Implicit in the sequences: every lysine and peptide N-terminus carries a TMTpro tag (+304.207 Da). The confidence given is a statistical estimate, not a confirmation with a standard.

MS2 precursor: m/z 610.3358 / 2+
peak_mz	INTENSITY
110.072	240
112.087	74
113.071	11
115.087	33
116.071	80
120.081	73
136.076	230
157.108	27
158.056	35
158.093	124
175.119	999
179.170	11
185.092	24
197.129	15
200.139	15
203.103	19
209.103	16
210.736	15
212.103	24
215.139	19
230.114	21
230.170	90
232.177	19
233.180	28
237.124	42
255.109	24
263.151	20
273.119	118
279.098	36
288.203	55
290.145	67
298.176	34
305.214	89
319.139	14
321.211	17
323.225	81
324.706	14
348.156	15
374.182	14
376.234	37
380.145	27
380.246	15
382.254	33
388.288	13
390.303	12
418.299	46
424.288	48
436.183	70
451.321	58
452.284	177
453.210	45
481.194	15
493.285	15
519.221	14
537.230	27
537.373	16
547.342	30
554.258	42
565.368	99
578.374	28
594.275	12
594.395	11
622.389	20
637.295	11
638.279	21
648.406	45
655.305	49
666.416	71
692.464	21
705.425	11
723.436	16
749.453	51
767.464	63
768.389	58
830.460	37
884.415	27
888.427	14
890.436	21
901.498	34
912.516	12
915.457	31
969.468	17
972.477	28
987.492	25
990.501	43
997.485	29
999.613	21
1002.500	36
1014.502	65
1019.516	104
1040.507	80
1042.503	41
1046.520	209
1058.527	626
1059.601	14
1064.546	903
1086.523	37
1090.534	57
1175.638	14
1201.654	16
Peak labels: y1 at 175.119, y2 at 290.145, y3 at 453.210, y4 at 554.258, y5 at 655.305, y6 at 768.389, b1 at 452.284, b2 at 565.368, b3 at 666.416, b4 at 767.464, y1-H2O at 157.108, y1-NH3 at 158.093, y2-NH3 at 273.119, y3-NH3 at 436.183, y4-NH3 at 537.230, y5-H2O at 637.295, y5-NH3 at 638.279, b3-H2O at 648.406, b4-H2O at 749.453, b5-H2O at 912.516, a1 at 424.288, a2 at 537.373, internal TYD at 380.145, internal TTYD at 481.194, immonium R-NH3 at 112.087, immonium F at 120.081, immonium Y at 136.076, intact tag at 305.214
Peptide: FLTTYDR, 99%
Modified residues: only the fixed ones | Calculated mass: 1218.6569 Da | Backbone bonds with an ion: 6 of 6 | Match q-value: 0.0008 | Source protein: Phosphatidylinositol 5-phosphate 4-kinase type-2 beta (PIP4K2B, P78356) | Species: Homo sapiens | Residues the ladder does not order: none

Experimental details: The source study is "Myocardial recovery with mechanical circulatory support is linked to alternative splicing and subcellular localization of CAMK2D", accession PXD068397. The sample was prepared from Homo sapiens. The study seeks molecular signatures of myocardial recovery (reverse remodeling) after left ventricular assist device support in heart failure. Paired pre- and post-LVAD myocardial samples from responders and non-responders, plus non-failing control hearts, were profiled by RNA-seq and TMT proteomics and phosphoproteomics, with follow-up in rodent cardiomyocytes and engineered heart tissues. The peptides result from digestion with trypsin. The spectra were recorded on Q Exactive HF-X. Fragment peaks have been charge-reduced to 1+ wherever their charge could be determined.